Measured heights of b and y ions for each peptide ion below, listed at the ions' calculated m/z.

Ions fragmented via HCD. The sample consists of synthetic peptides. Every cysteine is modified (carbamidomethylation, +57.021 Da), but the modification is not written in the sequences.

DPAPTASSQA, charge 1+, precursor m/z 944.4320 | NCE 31
213.087 <14> = b2+
218.114 <6> = y2+
284.124 <33> = b3+
381.177 <17> = b4+
463.215 <9> = y5+
482.225 <10> = b5+
553.262 <24> = b6+
640.294 <21> = b7+
661.315 <100> = y7+
732.352 <8> = y8+

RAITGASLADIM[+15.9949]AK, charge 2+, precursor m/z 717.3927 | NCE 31
147.113 <29> = y1+
218.150 <41> = y2+
365.185 <24> = y3+
421.248 <6> = b9++
478.269 <35> = y4+
478.762 <18> = b10++
535.304 <12> = b11++
570.336 <6> = b6+
657.368 <12> = b7+
770.452 <12> = b8+
841.489 <12> = b9+
956.516 <100> = b10+
1069.600 <24> = b11+
1216.635 <12> = b12+
1287.673 <6> = b13+

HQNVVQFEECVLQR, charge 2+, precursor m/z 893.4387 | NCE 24
266.125 <100> = b2+
479.236 <50> = b4+
1208.573 <100> = y9+
1307.641 <100> = y10+
1520.753 <100> = y12+

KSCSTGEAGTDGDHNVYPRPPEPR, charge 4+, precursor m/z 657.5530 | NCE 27
175.119 <3> = y1+
216.134 <7> = b2+
272.172 <100> = y2+
439.687 <3> = b9++
454.574 <10> = y11+++
490.211 <3> = b10++
511.923 <45> = y13+++
550.266 <10> = y14+++
555.806 <7> = y9++
583.948 <21> = y15+++
602.955 <24> = y16+++
612.828 <21> = y10++
626.634 <10> = y17+++
678.297 <10> = b19+++
681.357 <28> = y11++
688.656 <10> = y19+++
702.278 <10> = b14++
738.871 <7> = y12++
750.309 <21> = b7+
751.349 <7> = y21+++
767.381 <21> = y13++
786.013 <93> = b22+++
804.693 <7> = y22+++
808.834 <7> = b16++
821.346 <10> = b8+
824.895 <34> = y14++
833.703 <38> = y23+++
875.419 <7> = y15++
878.367 <7> = b9+
903.930 <24> = y16++
939.448 <21> = y17++
1094.442 <17> = b11+

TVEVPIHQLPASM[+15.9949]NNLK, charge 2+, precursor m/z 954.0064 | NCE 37
147.113 <12> = y1+
201.123 <100> = b2+
260.197 <9> = y2+
330.166 <85> = b3+
374.240 <5> = y3+
429.234 <11> = b4+
488.283 <9> = y4+
526.287 <4> = b5+
634.824 <5> = y11++
635.318 <5> = y5+
722.350 <7> = y6+
739.893 <2> = y13++
776.430 <4> = b7+
890.440 <34> = y8+
904.489 <14> = b8+
1003.524 <13> = y9+
1017.573 <12> = b9+
1131.583 <3> = y10+
1268.642 <6> = y11+
1478.778 <6> = y13+